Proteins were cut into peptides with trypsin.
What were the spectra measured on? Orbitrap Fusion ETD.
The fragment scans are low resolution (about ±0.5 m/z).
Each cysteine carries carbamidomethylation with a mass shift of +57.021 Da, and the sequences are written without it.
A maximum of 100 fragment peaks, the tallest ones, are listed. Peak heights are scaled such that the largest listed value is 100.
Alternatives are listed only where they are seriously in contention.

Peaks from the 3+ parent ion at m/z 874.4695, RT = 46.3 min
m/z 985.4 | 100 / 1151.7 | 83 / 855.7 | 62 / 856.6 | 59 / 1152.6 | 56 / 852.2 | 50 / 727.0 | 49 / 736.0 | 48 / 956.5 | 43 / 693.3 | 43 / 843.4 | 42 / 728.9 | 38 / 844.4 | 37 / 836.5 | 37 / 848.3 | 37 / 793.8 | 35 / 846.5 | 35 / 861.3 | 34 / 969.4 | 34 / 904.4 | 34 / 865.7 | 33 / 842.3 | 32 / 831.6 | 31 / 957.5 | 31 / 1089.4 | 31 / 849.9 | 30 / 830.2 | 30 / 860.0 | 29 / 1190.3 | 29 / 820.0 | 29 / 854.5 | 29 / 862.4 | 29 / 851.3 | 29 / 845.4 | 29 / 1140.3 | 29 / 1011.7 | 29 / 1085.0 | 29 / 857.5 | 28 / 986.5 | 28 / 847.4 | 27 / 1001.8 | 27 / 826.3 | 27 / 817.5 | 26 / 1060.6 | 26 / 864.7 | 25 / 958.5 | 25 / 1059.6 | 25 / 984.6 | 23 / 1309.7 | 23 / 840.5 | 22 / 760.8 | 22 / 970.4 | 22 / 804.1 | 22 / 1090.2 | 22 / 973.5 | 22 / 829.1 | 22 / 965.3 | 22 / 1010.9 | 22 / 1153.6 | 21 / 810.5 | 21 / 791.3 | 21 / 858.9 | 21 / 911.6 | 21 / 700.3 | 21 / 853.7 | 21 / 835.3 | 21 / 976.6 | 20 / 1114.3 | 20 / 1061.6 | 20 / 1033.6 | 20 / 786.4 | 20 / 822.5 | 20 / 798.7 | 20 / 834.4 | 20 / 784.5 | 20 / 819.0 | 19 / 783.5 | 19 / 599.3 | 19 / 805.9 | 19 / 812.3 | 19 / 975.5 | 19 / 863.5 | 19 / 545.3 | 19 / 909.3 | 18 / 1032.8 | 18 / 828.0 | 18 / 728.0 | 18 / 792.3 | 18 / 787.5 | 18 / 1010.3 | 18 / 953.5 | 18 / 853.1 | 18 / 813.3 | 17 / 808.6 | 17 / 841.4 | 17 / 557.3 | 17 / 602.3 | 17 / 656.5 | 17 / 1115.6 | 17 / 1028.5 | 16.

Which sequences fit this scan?
ADKADKAAASGPASASAPAAEILLTPAR (99%)

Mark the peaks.
1151.7 is y11; 855.7 is b20^2+; 1152.6 is y11 iso1; 727.0 is b24^3+ or b17-H2O^2+; 736.0 is b17^2+; 842.3 is b9; 1089.4 is b24^2+; 820.0 is b19^2+; 1140.3 is b25^2+; 1309.7 is y13; 700.3 is b7 or b16^2+; 976.6 is b22^2+; 784.5 is b18^2+; 783.5 is y7; 557.3 is y5